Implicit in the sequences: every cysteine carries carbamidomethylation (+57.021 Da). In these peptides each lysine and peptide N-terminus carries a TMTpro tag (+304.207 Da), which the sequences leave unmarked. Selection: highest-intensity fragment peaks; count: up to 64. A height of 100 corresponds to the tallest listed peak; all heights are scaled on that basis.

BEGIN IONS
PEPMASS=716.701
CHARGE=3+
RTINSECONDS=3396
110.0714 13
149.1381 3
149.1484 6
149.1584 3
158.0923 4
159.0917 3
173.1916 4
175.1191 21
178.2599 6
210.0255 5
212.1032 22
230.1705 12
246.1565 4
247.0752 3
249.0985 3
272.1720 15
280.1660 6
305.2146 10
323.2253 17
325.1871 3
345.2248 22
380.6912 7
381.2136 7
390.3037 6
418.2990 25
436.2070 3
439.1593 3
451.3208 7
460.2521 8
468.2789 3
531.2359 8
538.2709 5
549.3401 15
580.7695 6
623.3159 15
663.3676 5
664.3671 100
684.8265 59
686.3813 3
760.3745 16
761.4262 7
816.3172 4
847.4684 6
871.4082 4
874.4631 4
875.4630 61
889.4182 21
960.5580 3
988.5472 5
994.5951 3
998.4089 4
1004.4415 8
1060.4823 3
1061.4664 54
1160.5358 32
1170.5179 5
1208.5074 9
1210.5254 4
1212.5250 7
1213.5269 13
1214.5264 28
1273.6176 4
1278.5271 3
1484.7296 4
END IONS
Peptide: IMDPNIVGN[Deamidated]EHYDVAR (90%)
Mods: deamidation on N9
Elemental formula: C87[13C]7H147N23[15N]2O30S
Calculated monoisotopic mass: 2147.0642 Da
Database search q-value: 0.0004
Source protein: ATP synthase F(1) complex catalytic subunit beta, mitochondrial (Atp5f1b, P56480)
Residues: 407-422
Observed mass: 2147.081 Da
Fragment annotation: 175.1191 y(1), 246.1565 y(2), 345.2248 y(3), 460.2521 y(4), 623.3159 y(5), 760.3745 y(6), 380.6912 y(6)++, 889.4182 y(7), 1004.4415 y(8), 1061.4664 y(9), 531.2359 y(9)++, 1160.5358 y(10), 580.7695 y(10)++, 1273.6176 y(11), 418.2990 b(1), 549.3401 b(2), 664.3671 b(3), 761.4262 b(4), 875.4630 b(5), 988.5472 b(6), 158.0923 y(1)-NH3, 871.4082 y(7)-H2O, 436.2070 y(7)-H2O++, 390.3037 a(1), 847.4684 a(5), 960.5580 a(6), 212.1032 internal PN, 247.0752 internal MD, 325.1871 internal PNI, 439.1593 internal GN[Deamidated]EH, 110.0714 imm. H, 305.2146 intact tag

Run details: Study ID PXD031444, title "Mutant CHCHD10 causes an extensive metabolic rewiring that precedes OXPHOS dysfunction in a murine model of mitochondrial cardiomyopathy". Sample origin: Mus musculus. Sample conditions: material: heart. The peptides come from proteins digested with trypsin. MS instrument: Orbitrap Fusion Lumos | fragmentation: HCD.